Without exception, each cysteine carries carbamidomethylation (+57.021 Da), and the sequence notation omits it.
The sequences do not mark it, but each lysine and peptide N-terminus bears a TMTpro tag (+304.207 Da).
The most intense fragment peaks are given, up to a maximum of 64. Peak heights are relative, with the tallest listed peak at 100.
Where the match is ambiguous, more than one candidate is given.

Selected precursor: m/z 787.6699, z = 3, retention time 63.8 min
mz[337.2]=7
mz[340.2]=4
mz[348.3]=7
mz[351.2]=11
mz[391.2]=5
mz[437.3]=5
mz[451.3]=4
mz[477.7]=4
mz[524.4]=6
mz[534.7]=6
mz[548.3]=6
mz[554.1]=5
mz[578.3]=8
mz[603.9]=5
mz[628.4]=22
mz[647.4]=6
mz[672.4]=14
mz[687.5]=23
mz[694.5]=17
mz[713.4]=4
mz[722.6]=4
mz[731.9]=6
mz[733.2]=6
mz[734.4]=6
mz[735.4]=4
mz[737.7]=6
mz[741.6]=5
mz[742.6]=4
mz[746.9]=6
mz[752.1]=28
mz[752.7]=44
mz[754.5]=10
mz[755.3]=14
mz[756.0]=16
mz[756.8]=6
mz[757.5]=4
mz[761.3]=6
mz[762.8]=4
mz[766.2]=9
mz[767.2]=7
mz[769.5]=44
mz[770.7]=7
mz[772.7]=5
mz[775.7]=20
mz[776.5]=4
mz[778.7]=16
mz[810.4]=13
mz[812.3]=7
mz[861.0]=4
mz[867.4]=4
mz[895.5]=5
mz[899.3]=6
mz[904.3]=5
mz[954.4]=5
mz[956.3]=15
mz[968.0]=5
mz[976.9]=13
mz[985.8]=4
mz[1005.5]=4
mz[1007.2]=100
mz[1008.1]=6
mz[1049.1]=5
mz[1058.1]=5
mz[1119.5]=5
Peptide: GGGGGGYGSGGSSYGSGGGSYGSGGGG 90%
Elemental formula: C89[13C]7H138N28[15N]2O40 | Monoisotopic mass: 2359.9862 Da | Precursor error: +0.7 ppm | Intensity explained: 21% | Bond coverage: 10 of 26 | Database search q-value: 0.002 | Protein match: Keratin, type II cytoskeletal 1 (KRT1, P04264) | Organism: Homo sapiens | Precursor neutral mass: 2359.988 Da | Stretches of unproven order: G1-G6, G10-S13, G18-S20, Y21-G27
Explained peaks: 554.1 y7; 755.3 y10; 812.3 y11; 899.3 y12; 956.3 y13; 1119.5 y14; 647.4 b6; 810.4 b7; 867.4 b8; 954.4 b9; 775.7 b16++; 694.5 b14-H2O++; 766.2 b16-H2O++; 976.9 b21-H2O++

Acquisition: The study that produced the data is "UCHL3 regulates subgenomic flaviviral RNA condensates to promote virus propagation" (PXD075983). The sample originates from Homo sapiens. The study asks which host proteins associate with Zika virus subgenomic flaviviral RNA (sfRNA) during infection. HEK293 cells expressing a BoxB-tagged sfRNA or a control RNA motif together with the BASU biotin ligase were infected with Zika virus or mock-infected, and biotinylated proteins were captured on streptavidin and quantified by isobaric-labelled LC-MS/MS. The sample: strain: HEK293; material: streptavidin pulldown of cell lysate; extract: biotinylated proteins (BASU proximity labelling, streptavidin enrichment); mixed conditions: ZIKV sfRNA-BoxB or control RNA motif, Zika virus or mock infection. Proteolysis was carried out with trypsin. How were the spectra acquired? On Q Exactive HF, using CID. Fragment masses are of low resolution, good to about 0.5 m/z.